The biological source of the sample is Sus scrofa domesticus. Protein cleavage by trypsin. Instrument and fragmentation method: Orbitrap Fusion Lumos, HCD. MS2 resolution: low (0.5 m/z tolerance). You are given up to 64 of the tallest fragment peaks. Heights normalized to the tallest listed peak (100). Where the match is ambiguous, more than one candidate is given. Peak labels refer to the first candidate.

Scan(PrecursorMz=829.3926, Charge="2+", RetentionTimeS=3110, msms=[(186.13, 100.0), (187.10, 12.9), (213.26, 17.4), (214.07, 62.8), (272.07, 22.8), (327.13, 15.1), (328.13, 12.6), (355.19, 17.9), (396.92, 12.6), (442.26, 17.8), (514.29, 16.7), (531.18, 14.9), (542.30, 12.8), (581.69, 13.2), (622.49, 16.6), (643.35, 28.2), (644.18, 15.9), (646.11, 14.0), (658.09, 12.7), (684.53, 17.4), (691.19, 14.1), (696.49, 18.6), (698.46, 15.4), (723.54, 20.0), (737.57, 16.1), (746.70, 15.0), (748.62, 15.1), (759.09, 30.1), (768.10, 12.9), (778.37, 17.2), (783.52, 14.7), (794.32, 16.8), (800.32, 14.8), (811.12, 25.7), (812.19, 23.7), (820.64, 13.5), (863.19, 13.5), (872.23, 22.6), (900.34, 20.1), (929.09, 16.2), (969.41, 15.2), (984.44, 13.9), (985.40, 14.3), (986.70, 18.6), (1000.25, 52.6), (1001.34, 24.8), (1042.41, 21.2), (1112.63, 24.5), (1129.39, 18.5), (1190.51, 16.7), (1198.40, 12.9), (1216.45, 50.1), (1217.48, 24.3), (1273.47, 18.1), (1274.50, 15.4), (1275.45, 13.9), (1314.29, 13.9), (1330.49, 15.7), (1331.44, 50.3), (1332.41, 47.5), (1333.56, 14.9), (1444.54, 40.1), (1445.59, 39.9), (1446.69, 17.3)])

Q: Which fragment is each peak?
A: 272.07 (y2), 514.29 (y4), 643.35 (y5), 1000.25 (y8), 1129.39 (y9), 1216.45 (y10), 1331.44 (y11), 1444.54 (y12), 214.07 (b2), 327.13 (b3), 442.26 (b4), 658.09 (b6), 1273.47 (b11), 1198.40 (y10-H2O), 186.13 (a2), 1001.34 (y8 isotope), 1217.48 (y10 isotope), 1274.50 (b11 isotope), 1332.41 (y11 isotope), 1445.59 (y12 isotope)

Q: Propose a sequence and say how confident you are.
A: NVLDSEDEIEELSR[Label:13C(6)15N(4)]
Confidence in the match: 99%

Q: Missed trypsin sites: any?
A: Zero.

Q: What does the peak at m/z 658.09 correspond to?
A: m/z 658.09 is b6: the first 6 residues (NVLDSE), charge 1+.